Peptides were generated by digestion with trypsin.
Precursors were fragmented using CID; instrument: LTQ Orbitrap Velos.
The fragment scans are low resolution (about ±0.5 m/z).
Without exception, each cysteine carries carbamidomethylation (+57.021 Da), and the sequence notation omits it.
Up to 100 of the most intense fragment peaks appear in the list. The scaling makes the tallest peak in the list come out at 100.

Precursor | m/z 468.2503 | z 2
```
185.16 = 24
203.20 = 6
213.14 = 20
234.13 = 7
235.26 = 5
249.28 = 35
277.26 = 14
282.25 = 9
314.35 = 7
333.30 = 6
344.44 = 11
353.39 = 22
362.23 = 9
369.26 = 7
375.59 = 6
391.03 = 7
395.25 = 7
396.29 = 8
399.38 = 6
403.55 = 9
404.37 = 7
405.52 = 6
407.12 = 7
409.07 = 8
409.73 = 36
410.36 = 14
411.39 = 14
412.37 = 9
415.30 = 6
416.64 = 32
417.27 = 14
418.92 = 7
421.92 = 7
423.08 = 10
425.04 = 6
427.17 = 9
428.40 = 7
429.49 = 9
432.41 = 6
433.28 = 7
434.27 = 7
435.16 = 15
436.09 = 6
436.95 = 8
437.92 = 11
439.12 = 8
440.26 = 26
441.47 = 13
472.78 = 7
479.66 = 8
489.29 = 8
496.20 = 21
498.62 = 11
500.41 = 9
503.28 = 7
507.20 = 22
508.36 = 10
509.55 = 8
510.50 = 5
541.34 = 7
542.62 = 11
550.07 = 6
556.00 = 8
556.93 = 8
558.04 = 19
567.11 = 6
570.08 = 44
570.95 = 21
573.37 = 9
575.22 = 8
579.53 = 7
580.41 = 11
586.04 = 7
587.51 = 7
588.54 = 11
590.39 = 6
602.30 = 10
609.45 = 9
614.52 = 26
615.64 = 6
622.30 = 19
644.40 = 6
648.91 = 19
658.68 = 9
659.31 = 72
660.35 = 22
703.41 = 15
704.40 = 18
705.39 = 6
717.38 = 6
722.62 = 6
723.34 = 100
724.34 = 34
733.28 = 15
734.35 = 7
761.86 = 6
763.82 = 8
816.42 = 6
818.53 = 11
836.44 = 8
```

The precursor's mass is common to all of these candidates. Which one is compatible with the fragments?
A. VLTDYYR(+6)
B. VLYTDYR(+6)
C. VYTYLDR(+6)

The peptide is VLTDYYR(+6) (A). Compare the matched b and y ions: 10 for A, 6 for B and 3 for C.

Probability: 0.98
Fragment annotation:
mz,ion
185.16,a2
213.14,b2
362.23,y5 2+
489.29,y3-H2O
507.20,y3
622.30,y4
723.34,y5
724.34,y5 iso1
836.44,y6